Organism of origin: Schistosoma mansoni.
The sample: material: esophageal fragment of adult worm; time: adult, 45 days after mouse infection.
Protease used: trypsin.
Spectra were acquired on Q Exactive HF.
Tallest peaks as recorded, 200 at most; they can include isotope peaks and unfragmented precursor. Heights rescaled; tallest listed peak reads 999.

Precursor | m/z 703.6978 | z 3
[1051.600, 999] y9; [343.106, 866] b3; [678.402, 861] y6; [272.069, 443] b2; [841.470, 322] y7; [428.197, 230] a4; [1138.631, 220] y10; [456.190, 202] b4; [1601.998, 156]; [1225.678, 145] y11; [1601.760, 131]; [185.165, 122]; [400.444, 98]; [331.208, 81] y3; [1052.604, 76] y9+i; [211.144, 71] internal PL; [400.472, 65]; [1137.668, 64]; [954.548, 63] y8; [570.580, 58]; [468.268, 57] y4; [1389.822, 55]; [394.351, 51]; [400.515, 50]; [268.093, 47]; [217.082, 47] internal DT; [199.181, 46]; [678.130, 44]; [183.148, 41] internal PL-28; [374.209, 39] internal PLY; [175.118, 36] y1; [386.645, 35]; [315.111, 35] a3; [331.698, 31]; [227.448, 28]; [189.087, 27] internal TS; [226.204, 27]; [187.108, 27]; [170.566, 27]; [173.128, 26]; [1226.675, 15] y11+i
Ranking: {"C(cam)Q(-nh3)AIIVDTSSPLYPIHGVR": "75%", "anything else": "25%"}